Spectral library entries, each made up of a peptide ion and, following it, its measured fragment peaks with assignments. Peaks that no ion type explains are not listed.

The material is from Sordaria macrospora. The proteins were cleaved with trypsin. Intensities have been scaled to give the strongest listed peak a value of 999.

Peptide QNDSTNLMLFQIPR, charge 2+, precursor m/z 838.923
175.1184	97	y1
216.0984	14	int. TN
226.0813	56	b2-NH3
228.1322	26	int. NL
255.1455	46	y2-NH3
272.1711	716	y2
276.1332	16	int. FQ
341.1083	188	b3-NH3
368.2310	11	y3-NH3
385.2562	232	y3
428.1394	102	b4-NH3
496.2877	15	y4-NH3
513.3149	236	y4
643.2308	85	b6-NH3
660.3814	584	y5
756.3145	999	b7-NH3
773.4658	638	y6
887.3494	115	b8-NH3
904.5067	655	y7
1000.4313	25	b9-NH3
1017.5953	208	y8
1131.6318	287	y9
1232.6777	55	y10
Posterior probability: 99%